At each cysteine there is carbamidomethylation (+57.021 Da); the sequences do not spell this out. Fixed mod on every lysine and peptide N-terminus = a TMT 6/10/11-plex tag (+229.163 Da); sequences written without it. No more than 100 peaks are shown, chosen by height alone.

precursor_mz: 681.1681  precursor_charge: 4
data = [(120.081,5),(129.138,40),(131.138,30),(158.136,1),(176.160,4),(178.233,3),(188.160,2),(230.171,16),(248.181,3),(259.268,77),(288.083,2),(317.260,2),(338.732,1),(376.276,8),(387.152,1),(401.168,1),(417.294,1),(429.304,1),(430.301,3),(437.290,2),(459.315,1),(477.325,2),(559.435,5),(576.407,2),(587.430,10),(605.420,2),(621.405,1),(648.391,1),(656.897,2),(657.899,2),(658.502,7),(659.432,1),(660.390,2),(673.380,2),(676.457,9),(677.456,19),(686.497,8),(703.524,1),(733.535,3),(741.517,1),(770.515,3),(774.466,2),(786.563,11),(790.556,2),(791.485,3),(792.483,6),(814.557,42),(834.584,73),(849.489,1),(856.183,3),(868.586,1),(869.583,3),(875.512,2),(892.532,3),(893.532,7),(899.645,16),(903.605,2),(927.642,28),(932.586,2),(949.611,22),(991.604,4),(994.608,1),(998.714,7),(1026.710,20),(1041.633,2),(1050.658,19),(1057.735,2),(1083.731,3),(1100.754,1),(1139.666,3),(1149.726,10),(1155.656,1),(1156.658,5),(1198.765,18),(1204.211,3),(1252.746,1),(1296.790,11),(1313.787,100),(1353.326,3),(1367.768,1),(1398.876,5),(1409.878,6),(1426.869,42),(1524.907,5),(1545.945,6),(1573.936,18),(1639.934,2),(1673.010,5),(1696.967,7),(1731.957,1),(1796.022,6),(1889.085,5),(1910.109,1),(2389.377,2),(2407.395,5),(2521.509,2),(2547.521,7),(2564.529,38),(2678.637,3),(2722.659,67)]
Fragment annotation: y1 (376.276), y2 (733.535), y3 (834.584), b1 (587.430), b2 (686.497), b3 (814.557), b4 (927.642), b5 (1026.710), b6 (1083.731), b7 (1198.765), b8 (1313.787), b9 (1426.869), b10 (1573.936), b11 (1673.010), b8-H2O^2 (648.391), a1 (559.435), a2 (658.502), a3 (786.563), a4 (899.645), a5 (998.714), a9 (1398.876), a10 (1545.945), GDD internal (288.083), VGDD internal (387.152), GDDL internal (401.168), TK internal (459.315), immonium F (120.081), tag ion (230.171), reporter (129.138), reporter (131.138)
Shortlist: {"KVQLVGDDLFVTNTKK": "probable, 90%"}
Elemental formula: C113[13C]16H217N25[15N]4O33 | Precursor mass error: -6.6 ppm | Intensity explained: 55% | Source protein: Enolase (eno, P37869) | Residues: 308-323 | Observed mass: 2720.643 Da

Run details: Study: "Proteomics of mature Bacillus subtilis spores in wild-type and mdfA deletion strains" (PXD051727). The sample derives from Bacillus subtilis PY79. The sample: strain: PY79; material: mature spores; extract: high pH reversed-phase peptide fraction; fraction: 6. enzyme=trypsin. MS used: Orbitrap Fusion.